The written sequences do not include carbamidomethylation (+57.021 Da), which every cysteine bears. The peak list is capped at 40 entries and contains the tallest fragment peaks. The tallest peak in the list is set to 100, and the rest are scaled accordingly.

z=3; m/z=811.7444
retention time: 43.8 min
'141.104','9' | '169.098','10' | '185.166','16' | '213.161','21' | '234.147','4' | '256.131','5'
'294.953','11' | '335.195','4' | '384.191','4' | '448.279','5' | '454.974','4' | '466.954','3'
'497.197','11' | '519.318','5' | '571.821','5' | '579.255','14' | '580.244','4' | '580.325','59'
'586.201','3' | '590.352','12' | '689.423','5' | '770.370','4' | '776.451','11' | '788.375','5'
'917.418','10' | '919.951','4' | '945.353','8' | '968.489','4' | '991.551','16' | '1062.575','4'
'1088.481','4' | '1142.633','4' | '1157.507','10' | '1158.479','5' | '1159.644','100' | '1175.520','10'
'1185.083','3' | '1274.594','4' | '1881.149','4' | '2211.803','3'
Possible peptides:
* IVEETSEEGNSVPASQSVAALTSK | 99%
Mods: none; Calculated mass: 2432.1918 Da; Mass error: +8.0 ppm; Matched intensity: 80%; Protein: BRCA1-A complex subunit RAP80 (UIMC1, Q96RL1); Position in protein: 405-428; Observed mass: 2432.211 Da; Order not fixed by the main ion series: I1-V2, E3-E7, G9-N10, S15-Q16, S23-K24
Labelled peaks: y2 at 234.147, y3 at 335.195, y4 at 448.279, y5 at 519.318, y6 at 590.352, y7 at 689.423, y8 at 776.451, y10 at 991.551, y11 at 1062.575, y12 at 1159.644, y12^2 at 580.325, b2 at 213.161, b7 at 788.375, b8 at 917.418, b10 at 1088.481, b11 at 1175.520, b12 at 1274.594, b7-H2O at 770.370, b11-H2O at 1157.507, b11-NH3 at 1158.479, a2 at 185.166, int(PA-CO) at 141.104, int(PA) at 169.098, int(PAS) at 256.131, int(PASQ) at 384.191

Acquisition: Derived from Homo sapiens. Acquired with HCD fragmentation.